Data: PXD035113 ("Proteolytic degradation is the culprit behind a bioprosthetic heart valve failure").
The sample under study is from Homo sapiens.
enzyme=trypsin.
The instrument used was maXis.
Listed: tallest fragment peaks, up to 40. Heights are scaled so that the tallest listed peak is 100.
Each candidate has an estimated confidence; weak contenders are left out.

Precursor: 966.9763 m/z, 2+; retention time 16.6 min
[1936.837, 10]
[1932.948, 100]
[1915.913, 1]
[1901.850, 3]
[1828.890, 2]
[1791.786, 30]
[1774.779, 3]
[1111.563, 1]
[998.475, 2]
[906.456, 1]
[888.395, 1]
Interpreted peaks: none made
Leading candidate: unknown